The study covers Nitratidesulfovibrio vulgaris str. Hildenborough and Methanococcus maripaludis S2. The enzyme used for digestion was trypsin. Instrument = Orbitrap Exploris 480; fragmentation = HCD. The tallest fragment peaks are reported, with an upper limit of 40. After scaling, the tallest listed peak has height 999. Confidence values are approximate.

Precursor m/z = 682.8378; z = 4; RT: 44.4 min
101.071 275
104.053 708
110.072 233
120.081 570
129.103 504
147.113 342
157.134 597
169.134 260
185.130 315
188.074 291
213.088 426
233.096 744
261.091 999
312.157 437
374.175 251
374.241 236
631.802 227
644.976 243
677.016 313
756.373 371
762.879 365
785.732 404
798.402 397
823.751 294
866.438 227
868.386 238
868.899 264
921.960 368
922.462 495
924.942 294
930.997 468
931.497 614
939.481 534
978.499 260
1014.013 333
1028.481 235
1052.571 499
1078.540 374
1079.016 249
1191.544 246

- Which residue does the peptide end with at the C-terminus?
  It is lysine (K).

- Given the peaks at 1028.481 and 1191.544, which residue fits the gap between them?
  Here the gap is 163.063, a match for tyrosine (Y) with its residue mass of 163.063.

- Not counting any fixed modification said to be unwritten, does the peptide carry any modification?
  No, nothing to report.

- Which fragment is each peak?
  y1 +K = 147.113, y3 +NI = 374.241, y9 = 1028.481, y10 +Y = 1191.544, y11^2 +A = 631.802, y16^2 = 921.960, y17^2 +I = 978.499, y18^2 +A = 1014.013, y19^2 +E = 1078.540, y21^3 +AQ = 785.732, y23^3 +EL = 866.438, b2 +ME = 261.091, b3 +L = 374.175, y1-H2O = 129.103, a2 = 233.096, immonium Q = 101.071, immonium M = 104.053, immonium H = 110.072, y16^2 iso1 = 922.462

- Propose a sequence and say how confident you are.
  MELAQEAIAKLMHAYDDMGHVNIK
Probability correct: 0.99

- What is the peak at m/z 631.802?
  The ion y11^2 gives the peak at m/z 631.802; it corresponds to the last 11 residues (AYDDMGHVNIK), charge 2+.

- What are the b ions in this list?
  b2 and b3.